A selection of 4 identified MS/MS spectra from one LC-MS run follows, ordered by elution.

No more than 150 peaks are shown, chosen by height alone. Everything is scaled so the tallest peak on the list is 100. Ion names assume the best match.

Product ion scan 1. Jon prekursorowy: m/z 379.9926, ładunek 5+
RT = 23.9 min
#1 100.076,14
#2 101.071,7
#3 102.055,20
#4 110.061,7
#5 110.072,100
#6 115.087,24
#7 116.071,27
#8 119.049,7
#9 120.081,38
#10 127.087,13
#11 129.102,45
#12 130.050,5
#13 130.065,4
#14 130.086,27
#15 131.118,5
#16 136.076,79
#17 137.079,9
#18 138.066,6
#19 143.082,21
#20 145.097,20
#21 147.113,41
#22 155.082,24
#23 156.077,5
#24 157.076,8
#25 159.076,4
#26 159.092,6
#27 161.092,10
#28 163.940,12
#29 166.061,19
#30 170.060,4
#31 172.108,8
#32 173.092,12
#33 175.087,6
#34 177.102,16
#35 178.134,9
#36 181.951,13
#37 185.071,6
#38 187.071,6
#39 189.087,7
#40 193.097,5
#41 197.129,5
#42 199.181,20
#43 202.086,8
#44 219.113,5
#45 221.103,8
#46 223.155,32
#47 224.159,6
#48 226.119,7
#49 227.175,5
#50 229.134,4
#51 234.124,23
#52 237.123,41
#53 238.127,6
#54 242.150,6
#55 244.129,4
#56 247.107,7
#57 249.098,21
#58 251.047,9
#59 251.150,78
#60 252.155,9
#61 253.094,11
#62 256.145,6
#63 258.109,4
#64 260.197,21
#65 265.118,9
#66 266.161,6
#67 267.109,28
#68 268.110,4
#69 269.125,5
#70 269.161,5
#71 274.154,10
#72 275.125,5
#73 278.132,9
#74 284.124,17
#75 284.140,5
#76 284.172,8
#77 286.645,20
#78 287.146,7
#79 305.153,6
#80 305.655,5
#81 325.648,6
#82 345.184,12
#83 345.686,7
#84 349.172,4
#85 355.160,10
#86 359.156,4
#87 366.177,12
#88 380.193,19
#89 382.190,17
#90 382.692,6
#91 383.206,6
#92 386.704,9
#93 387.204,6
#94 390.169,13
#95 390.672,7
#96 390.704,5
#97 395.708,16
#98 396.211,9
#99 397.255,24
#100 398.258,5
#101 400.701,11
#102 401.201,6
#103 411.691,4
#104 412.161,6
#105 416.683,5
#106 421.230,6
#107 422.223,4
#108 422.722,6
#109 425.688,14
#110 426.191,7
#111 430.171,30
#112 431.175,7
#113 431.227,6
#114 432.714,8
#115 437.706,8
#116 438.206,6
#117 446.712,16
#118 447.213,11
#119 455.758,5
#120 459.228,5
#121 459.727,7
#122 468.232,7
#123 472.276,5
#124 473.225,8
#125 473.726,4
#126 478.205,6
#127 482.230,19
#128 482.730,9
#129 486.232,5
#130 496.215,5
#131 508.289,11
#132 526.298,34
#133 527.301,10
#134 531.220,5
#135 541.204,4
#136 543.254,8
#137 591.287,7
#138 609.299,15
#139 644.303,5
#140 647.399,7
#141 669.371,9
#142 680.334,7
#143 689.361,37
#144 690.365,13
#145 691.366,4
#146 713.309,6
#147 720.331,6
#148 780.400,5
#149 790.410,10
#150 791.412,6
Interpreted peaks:
mz,ion
102.06,imm E
110.07,imm H
115.09,internal AA-CO
127.09,internal PG-CO
129.10,y1-H2O
130.09,y1-NH3
136.08,imm Y
137.08,imm Y isotope
143.08,internal AA
145.10,internal AT-CO
147.11,y1
155.08,internal PG
159.08,internal GE-CO
173.09,internal AT
187.07,internal GE
223.16,a2
224.16,a2 isotope
237.12,internal TY-CO
238.13,internal TY-CO isotope
244.13,internal DK
247.11,internal TY-H2O
249.10,internal EH-H2O
251.15,b2
252.16,b2 isotope
253.09,internal HD
258.11,internal GEA
260.20,y2
265.12,internal TY
267.11,internal EH
268.11,internal EH isotope
284.12,internal PGE
305.15,b5++
305.66,b5++ isotope
345.18,y5++
345.69,y5++ isotope
355.16,internal PGEA
359.16,internal DKD
366.18,b3
380.19,internal EHI
382.19,b7++
382.69,b7++ isotope
386.70,y6-H2O++
387.20,y6-H2O++ isotope
395.71,y6++
396.21,y6++ isotope
397.26,y3
398.26,y3 isotope
412.16,internal YEH-H2O
422.22,y7-H2O++
422.72,y7-H2O++ isotope
430.17,internal YEH
431.18,internal YEH isotope
431.23,y7++
437.71,b8-H2O++
438.21,b8-H2O++ isotope
446.71,b8++
447.21,b8++ isotope
473.23,b9-H2O++
473.73,b9-H2O++ isotope
482.23,b9++
482.73,b9++ isotope
496.22,internal HDKD
508.29,y4-H2O
526.30,y4
527.30,y4 isotope
531.22,internal TYEH
543.25,internal YEHI
591.29,b5-H2O
609.30,b5
689.36,y5
690.37,y5 isotope
691.37,y5 2nd isotope
790.41,y6
791.41,y6 isotope
Candidate sequences:
1. LHDKDPGEAAATYEHIK selected as M+1 | 99%
Calculated mass: 1893.9221 Da

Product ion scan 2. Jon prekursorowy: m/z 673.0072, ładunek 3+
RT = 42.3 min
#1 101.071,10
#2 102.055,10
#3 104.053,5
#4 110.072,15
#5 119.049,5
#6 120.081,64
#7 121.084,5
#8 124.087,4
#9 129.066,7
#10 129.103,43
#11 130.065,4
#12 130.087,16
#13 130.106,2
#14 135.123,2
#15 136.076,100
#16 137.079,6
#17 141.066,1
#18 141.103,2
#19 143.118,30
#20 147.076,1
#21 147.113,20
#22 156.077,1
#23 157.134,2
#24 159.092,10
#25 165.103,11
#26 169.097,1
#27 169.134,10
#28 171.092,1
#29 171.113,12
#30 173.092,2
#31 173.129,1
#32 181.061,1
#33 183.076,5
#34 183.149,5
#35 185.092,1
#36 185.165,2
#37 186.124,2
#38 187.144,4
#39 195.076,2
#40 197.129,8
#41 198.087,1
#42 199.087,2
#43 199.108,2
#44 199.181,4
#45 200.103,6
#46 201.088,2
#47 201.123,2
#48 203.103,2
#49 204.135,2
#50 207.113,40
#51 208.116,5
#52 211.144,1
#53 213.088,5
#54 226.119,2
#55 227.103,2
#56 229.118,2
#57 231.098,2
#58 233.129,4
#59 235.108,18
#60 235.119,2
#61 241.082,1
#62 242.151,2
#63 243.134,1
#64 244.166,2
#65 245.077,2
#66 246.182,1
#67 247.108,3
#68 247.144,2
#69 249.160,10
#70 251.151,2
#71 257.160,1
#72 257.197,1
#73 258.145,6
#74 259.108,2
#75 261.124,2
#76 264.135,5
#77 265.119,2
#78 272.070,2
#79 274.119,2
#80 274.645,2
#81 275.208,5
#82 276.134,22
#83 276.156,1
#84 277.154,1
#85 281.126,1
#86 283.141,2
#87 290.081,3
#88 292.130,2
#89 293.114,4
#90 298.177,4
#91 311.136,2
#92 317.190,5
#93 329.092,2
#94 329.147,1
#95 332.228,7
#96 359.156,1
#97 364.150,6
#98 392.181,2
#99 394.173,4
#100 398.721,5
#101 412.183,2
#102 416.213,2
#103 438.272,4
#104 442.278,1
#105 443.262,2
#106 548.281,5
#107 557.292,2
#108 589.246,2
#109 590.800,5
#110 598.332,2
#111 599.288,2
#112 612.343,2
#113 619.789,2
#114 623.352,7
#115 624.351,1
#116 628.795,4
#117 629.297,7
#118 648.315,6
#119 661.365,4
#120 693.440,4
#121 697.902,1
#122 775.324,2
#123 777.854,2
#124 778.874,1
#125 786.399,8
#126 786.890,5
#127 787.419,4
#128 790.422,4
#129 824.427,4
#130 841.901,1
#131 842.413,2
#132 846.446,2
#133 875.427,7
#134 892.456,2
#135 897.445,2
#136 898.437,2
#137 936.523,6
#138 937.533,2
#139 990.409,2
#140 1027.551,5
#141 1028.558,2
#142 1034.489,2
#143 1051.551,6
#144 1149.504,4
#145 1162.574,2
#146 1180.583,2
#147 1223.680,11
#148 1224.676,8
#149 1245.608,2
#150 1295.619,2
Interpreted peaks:
mz,ion
101.07,imm Q
102.06,imm E
120.08,imm F
121.08,imm F isotope
129.10,y1-H2O
130.09,y1-NH3
130.11,y1-H2O isotope
136.08,imm Y
137.08,imm Y isotope
143.12,a2
147.11,y1
171.11,b2
257.20,y2-H2O
275.21,y2
392.18,internal YID
590.80,y9++
648.32,y10++
693.44,y5
841.90,y13-NH3++
936.52,y7
937.53,y7 isotope
1051.55,y8
1162.57,y9-H2O
1180.58,y9
1295.62,y10
Candidate sequences:
1. AVFQYIDEN(deam)QDRYVKK | 95%
Calculated mass: 2015.9953 Da

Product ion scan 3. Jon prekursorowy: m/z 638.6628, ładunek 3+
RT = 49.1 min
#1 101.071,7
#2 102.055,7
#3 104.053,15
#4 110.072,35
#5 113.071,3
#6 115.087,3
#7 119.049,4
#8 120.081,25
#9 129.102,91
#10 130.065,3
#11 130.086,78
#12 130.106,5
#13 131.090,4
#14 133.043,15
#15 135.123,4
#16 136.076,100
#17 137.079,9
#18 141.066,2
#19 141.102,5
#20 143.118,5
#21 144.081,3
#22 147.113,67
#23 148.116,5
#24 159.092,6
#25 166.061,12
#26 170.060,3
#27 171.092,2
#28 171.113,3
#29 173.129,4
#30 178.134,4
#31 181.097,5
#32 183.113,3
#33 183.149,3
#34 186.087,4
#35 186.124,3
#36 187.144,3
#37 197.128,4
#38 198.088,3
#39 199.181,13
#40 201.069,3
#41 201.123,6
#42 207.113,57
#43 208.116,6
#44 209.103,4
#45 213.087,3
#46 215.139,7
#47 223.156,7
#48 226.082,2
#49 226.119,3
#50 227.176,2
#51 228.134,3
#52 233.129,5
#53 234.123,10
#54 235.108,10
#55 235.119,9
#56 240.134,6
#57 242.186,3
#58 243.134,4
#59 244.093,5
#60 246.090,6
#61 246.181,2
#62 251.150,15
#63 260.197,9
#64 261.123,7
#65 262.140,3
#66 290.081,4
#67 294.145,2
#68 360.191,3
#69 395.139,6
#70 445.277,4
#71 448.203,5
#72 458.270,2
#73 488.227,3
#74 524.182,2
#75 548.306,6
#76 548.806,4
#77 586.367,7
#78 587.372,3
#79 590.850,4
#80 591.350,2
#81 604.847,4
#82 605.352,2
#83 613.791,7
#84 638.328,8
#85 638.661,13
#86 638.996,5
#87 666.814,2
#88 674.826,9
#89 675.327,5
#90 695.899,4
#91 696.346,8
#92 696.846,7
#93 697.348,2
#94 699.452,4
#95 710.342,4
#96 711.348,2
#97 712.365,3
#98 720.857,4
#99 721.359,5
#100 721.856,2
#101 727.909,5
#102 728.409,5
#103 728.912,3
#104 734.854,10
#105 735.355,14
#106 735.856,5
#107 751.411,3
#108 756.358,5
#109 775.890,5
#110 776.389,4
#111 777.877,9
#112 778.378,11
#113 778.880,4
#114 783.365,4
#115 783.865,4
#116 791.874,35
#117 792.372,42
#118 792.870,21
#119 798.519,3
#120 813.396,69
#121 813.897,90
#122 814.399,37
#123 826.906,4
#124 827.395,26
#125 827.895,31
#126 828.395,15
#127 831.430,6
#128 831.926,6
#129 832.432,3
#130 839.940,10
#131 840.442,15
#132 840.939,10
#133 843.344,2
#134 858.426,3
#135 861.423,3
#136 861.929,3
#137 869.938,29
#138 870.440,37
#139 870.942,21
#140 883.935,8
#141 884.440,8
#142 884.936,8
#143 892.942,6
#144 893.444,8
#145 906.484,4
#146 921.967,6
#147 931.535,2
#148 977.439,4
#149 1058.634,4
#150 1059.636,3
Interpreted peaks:
mz,ion
102.06,imm E
129.10,y1-H2O
130.09,y1-NH3
130.11,y1-H2O isotope
131.09,y1-NH3 isotope
133.04,imm C(cam)
136.08,imm Y
137.08,imm Y isotope
147.11,y1
148.12,y1 isotope
207.11,a2
208.12,a2 isotope
235.11,b2
242.19,y2-H2O
260.20,y2
395.14,b3
445.28,y4
524.18,b4
613.79,b9++
638.33,p+++
638.66,p+++ isotope
639.00,p+++ 2nd isotope
734.85,b11++
735.36,b11++ isotope
735.86,b11++ 2nd isotope
751.41,y12-NH3++
783.37,b12-NH3++
783.87,b12-NH3++ isotope
791.87,b12++
792.37,b12++ isotope
792.87,b12++ 2nd isotope
827.40,b13++
827.90,b13++ isotope
828.40,b13++ 2nd isotope
831.43,y13-NH3++
831.93,y13-NH3++ isotope
832.43,y13-NH3++ 2nd isotope
839.94,y13++
840.44,y13++ isotope
840.94,y13++ 2nd isotope
843.34,b6
883.94,b14++
884.44,b14++ isotope
884.94,b14++ 2nd isotope
Candidate sequences:
1. AYC(cam)EYRLNRIENALK selected as M+1 | 99%
Calculated mass: 1911.9625 Da

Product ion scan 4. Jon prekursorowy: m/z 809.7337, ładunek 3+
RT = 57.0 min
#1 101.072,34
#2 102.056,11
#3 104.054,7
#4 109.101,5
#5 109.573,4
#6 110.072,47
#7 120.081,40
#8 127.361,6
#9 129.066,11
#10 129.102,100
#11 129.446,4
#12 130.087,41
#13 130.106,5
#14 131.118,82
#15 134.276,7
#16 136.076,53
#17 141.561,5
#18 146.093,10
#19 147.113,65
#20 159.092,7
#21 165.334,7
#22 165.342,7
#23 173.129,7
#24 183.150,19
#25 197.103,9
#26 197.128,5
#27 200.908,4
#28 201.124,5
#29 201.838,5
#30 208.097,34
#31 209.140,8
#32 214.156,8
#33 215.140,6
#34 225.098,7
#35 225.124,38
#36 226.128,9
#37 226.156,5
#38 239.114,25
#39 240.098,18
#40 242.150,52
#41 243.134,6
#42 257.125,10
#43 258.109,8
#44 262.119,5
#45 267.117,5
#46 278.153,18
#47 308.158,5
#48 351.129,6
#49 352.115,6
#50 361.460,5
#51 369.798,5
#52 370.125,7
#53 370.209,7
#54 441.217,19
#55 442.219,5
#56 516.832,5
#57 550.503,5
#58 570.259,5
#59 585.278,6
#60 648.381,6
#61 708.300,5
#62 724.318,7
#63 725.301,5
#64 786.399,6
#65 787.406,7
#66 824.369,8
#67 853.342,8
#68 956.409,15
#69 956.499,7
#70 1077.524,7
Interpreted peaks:
mz,ion
101.07,imm Q
102.06,imm E
104.05,imm M
110.07,imm H
120.08,imm F
129.10,y1-H2O
130.09,y1-NH3
130.11,y1-H2O isotope
136.08,imm Y
147.11,y1
197.10,internal SH-CO
214.16,a2
215.14,internal LE-CO
225.10,internal SH
225.12,b2-NH3
226.13,b2-NH3 isotope
240.10,internal EQ-H2O
242.15,b2
243.13,internal LE
257.13,internal QQ
258.11,internal EQ
262.12,internal FN
278.15,y2
370.21,b3
441.22,y3
442.22,y3 isotope
570.26,y4
956.41,y7
Candidate sequences:
1. LQQQFNSHVFKLEQEEYMK selected as M+1 | 90%
Calculated mass: 2425.1736 Da

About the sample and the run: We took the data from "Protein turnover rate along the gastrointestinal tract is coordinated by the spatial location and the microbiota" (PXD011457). The sample derives from Mus musculus. Sample details: fraction: SAX fraction pH 3. Peptides were produced with trypsin as the protease. Acquired with HCD fragmentation.